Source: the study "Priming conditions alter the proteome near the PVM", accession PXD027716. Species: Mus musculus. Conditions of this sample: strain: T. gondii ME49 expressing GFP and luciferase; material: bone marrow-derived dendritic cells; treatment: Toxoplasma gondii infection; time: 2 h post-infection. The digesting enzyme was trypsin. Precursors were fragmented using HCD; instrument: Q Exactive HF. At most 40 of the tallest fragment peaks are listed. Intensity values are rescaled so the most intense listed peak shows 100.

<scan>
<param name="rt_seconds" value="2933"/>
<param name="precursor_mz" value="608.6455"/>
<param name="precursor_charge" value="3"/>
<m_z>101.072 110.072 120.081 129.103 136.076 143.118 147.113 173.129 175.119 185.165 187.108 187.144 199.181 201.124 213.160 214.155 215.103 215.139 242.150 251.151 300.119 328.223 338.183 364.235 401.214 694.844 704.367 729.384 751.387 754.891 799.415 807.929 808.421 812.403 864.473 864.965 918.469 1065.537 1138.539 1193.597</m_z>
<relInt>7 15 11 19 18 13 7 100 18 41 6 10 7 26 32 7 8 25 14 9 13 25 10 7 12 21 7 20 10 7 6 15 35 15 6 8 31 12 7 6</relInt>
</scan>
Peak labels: y1 +R = 175.119; y3 +PE = 401.214; y7 = 918.469; y8 +F = 1065.537; y9 +Q = 1193.597; y11 2+ +TL = 704.367; y12 2+ +T = 754.891; y13 2+ +D = 812.403; b2 +SL = 201.124; a2 = 173.129; imm. Q = 101.072; imm. F = 120.081; imm. Y = 136.076
Best hit: SLDTTLQFPYKEPER
Est. probability: 99%
Mods: none
Calculated monoisotopic mass: 1822.9101 Da
Precursor error: +2.5 ppm
Explained intensity: 41%
Bond coverage: 8 of 14
Source protein: Proto-oncogene vav (Vav1, P27870)
Organism: Mus musculus
Precursor neutral mass: 1822.915 Da